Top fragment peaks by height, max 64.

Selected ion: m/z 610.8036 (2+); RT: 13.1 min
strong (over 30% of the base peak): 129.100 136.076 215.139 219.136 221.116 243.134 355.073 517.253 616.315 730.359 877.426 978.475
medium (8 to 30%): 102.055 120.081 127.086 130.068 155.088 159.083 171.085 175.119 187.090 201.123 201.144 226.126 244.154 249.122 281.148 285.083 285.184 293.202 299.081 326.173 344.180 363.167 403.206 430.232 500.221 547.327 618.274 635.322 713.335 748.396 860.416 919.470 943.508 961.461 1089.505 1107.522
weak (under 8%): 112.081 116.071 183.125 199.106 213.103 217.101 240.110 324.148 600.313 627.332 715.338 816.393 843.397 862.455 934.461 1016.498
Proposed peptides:
  LETFNVNNNR (prob. 99%)
Mods: none
Chemical formula: C51H81N17O18
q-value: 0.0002
Neutral mass: 1219.593 Da
Order not fixed by the main ion series: none
Peak assignments: y1 = 175.119, y3 = 403.206, y4 = 517.253, y5 = 616.315, y6 = 730.359, y7 = 877.426, y8 = 978.475, y9 = 1107.522, b2 = 243.134, b3 = 344.180, y4-NH3 = 500.221, y6-NH3 = 713.335, y9-H2O = 1089.505, b3-H2O = 326.173, a2 = 215.139, TF internal = 249.122, TFN internal = 363.167, immonium E = 102.055, immonium F = 120.081

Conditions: Peptides were generated by digestion with trypsin.